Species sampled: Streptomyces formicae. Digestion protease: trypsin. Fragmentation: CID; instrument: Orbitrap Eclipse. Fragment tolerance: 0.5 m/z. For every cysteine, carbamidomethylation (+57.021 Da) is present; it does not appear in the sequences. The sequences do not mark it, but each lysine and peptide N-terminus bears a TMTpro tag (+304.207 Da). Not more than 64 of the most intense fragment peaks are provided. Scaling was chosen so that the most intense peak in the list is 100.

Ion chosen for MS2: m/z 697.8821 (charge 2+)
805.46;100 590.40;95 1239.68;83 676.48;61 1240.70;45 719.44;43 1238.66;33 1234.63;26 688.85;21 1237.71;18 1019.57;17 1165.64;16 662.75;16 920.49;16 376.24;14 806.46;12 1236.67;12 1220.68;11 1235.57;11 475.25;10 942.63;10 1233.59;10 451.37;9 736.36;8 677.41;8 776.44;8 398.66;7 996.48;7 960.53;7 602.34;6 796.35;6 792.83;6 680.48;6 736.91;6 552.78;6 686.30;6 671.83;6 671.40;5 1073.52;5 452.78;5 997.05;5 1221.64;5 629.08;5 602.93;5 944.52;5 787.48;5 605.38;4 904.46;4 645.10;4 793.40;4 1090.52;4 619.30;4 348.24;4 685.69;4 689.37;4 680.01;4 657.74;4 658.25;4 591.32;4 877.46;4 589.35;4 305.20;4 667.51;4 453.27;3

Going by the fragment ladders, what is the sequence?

The precursor's neutral mass is 1393.750 Da, given m/z 697.8821 and charge 2+.

y series, C-terminal end first, starting from the mass of water plus a proton (19.018):
y? 619.30: +600.28 = an open gap
y? 676.48: +57.18 = G
y? 805.46: +128.98 = E
y? 920.49: +115.03 = D
y? 1019.57: +99.08 = V
Spacing between the final y ion and MH+: 375.19 = A with the terminal +304.21

b ladder, starting at 1.007 for a proton, read from the N-terminus:
b1 376.24: +375.23 = A with the terminal +304.21
b2 475.25: +99.01 = V
b3 590.40: +115.15 = D
b4 719.44: +129.04 = E
b5 776.44: +57.00 = G
b7 960.53: +184.09 = a gap that could be A + L/I, or P + S
b8 1073.52: +112.99 = L/I
b9 1220.68: +147.16 = F
Between the last b ion and the whole peptide (MH+ - H2O): 156.07 = R

Result: AVDEG[gap 184.09]LFR, incomplete where a mass is shown. L = Leu or Ile.

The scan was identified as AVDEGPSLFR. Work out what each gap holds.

184.09 Da is PS, whose residues add up to 184.085.
The whole peptide comes to 1393.753 Da, against 1393.750 measured.

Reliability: 99%
Peaks accounted for: y5 = 619.30, y6 +G = 676.48, y7 +E = 805.46, y8 +D = 920.49, y9 +V = 1019.57, b1 +A = 376.24, b2 +V = 475.25, b3 +D = 590.40, b4 +E = 719.44, b5 +G = 776.44, b7 +PS = 960.53, b8 +L = 1073.52, b9 +F = 1220.68, y2-NH3 = 305.20, y5-NH3 = 602.34, y7-H2O = 787.48, b7-H2O = 942.63, a1 = 348.24, prec-H2O++ = 688.85, b3 isotope = 591.32, y6 isotope = 677.41, y7 isotope = 806.46, b9 isotope = 1221.64